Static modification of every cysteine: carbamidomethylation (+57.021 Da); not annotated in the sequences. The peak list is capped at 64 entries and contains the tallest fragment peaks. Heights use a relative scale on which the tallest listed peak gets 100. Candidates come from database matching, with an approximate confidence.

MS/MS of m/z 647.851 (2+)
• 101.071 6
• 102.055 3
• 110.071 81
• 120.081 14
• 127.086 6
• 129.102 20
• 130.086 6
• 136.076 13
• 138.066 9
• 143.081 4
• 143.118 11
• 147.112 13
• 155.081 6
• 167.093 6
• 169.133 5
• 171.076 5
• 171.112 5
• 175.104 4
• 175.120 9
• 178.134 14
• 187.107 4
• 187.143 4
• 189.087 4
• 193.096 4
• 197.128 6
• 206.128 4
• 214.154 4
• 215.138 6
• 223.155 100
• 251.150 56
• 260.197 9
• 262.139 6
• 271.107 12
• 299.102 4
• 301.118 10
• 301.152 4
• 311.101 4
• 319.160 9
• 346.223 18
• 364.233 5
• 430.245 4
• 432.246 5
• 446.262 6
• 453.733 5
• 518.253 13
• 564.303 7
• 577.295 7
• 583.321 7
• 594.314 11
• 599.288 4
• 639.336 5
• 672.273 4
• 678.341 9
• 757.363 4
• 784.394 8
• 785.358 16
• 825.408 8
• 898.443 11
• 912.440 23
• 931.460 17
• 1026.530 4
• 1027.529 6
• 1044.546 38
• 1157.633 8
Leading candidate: HILFSNHGEIK
Confidence: almost certain
Modifications: none; Elemental formula: C59H91N17O16; Monoisotopic mass: 1293.6830 Da; Matched intensity: 60%; Observed mass: 1293.687 Da
Peak labels:
102.055 → Imm-E
110.071 → Imm-H
120.081 → Imm-F
129.102 → y1-H2O+
130.086 → y1-NH3+
147.112 → y1+
223.155 → a2+
251.150 → b2+
260.197 → y2+
346.223 → b3-H2O+
364.233 → b3+
446.262 → y4+
453.733 → b8++
518.253 → b9++
583.321 → y5+
639.336 → precursor-NH3++
784.394 → y7+
931.460 → y8+
1026.530 → y9-H2O+
1027.529 → y9-NH3+
1044.546 → y9+
1157.633 → y10+

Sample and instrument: The sample derives from Homo sapiens. Fragmentation used: HCD.